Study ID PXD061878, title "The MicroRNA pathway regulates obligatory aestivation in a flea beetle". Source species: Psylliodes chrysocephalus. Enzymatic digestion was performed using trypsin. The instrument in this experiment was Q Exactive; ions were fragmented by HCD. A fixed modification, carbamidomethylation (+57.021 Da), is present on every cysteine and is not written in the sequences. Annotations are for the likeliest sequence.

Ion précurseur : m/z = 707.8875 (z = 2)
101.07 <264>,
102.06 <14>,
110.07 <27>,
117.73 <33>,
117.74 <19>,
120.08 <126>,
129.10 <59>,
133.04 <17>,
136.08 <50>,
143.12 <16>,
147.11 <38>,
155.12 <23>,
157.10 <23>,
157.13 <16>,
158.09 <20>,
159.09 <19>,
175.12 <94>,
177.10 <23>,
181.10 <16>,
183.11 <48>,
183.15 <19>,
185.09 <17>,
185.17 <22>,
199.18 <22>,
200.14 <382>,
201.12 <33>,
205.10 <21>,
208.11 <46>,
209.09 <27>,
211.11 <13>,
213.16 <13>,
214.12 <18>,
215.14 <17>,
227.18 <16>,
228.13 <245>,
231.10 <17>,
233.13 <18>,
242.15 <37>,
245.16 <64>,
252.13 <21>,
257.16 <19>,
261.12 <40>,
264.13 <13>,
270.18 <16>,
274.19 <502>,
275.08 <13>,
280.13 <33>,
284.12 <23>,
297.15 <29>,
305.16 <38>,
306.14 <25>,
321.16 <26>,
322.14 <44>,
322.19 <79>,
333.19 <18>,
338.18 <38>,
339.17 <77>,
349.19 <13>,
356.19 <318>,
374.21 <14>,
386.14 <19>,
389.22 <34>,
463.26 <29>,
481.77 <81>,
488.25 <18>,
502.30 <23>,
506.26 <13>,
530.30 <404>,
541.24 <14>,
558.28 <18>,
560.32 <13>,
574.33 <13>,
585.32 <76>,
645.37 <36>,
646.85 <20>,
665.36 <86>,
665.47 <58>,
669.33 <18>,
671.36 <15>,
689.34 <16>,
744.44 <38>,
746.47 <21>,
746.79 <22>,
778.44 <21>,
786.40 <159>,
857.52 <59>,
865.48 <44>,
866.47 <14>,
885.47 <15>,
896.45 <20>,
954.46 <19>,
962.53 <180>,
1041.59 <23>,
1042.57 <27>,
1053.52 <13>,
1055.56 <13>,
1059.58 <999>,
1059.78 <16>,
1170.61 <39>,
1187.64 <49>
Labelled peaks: 175.12 is y1; 274.19 is y2; 389.22 is y3; 502.30 is y4; 665.36 is y5; 778.44 is y6; 865.48 is y7; 962.53 is y8; 481.77 is y8++; 1059.58 is y9; 530.30 is y9++; 1187.64 is y10; 228.13 is b2; 356.19 is b3; 158.09 is y1-NH3; 257.16 is y2-NH3; 1170.61 is y10-NH3; 585.32 is y10-H2O++; 211.11 is b2-NH3; 338.18 is b3-H2O; 339.17 is b3-NH3; 896.45 is b8-NH3; 200.14 is a2; 157.10 is internal PS-CO; 183.11 is internal SI-H2O; 185.09 is internal PS; 201.12 is internal SI; 242.15 is internal LQ; 574.33 is internal PSIYI; 101.07 is imm. Q; 136.08 is imm. Y
Hits:
1. NLQPPSIYIDVR - near certain
Monoisotopic mass: 1413.7616 Da
Precursor error: -0.8 ppm
Explained intensity: 69%
Backbone bonds with an ion: 10 of 11
Protein: Indole-3-acetaldehyde oxidase (PSYICH_LOCUS11867, A0A9P0GDF5)
Location: 242-253
Taxon: Psylliodes chrysocephalus
Precursor neutral mass: 1413.760 Da